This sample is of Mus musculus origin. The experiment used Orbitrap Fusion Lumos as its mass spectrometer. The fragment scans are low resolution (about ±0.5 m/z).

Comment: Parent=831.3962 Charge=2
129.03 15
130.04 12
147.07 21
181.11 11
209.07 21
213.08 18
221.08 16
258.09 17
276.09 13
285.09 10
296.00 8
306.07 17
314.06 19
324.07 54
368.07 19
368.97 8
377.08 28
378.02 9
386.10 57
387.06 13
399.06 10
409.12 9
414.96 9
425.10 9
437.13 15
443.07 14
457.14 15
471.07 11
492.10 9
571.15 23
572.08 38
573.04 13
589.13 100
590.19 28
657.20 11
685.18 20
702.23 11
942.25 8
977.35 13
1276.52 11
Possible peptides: {"EKQVPWNLICHS[Phospho]K": "99%"}
Modified residues: phosphorylation on S12
Monoisotopic mass: 1660.7797 Da
Mass error: -1.1 ppm
Share of listed intensity explained: 40%
Measured neutral mass: 1660.778 Da
Order not shown by the fragments: E1-K2, P5-H11
Ions assigned: 129.03 y1-H2O; 147.07 y1; 258.09 b2; 296.00 y2-H2O; 314.06 y2; 368.07 b3-H2O; 386.10 b3; 387.06 b3 M+1; 457.14 a4; 589.13 y9++; 977.35 b8-H2O; 1276.52 y10